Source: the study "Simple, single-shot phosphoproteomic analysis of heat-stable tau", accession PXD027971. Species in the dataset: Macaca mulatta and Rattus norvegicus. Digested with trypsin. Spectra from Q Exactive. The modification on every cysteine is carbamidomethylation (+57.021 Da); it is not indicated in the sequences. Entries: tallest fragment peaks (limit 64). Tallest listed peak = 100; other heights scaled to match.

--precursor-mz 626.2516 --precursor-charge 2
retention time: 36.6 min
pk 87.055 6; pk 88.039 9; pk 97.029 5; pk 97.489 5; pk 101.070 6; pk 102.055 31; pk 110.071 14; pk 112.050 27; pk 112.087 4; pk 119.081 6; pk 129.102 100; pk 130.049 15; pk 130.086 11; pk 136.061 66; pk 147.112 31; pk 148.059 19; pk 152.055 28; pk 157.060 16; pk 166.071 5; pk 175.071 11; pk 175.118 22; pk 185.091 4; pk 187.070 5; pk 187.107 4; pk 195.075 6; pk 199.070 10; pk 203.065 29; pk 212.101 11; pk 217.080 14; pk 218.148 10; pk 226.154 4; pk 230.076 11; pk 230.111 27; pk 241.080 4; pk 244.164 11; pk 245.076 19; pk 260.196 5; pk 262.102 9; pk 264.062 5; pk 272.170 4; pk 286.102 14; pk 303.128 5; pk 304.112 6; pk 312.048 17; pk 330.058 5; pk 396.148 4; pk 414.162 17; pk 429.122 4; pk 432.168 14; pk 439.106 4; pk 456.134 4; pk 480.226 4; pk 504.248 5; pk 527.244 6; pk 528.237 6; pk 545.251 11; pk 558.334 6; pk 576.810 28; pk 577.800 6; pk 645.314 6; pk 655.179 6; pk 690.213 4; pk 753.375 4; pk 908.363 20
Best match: SDTQLSEDNNE (prob. 99%)
Intensity explained: 27%; Bond coverage: 6 of 10; Measured neutral mass: 1250.489 Da; Order taken from the database: S1-D2, S6-N9
Interpreted peaks: imm. N (87.055), imm. D (88.039), imm. Q (101.070), imm. E (102.055), y1-H2O+ (130.049), y1+ (148.059), a2+ (175.071), b2+ (203.065), y2-NH3+ (245.076), y2+ (262.102), b3-H2O+ (286.102), b3+ (304.112), b4-H2O+ (414.162), b4+ (432.168), b5-H2O+ (527.244), b5+ (545.251), y6-NH3+ (690.213)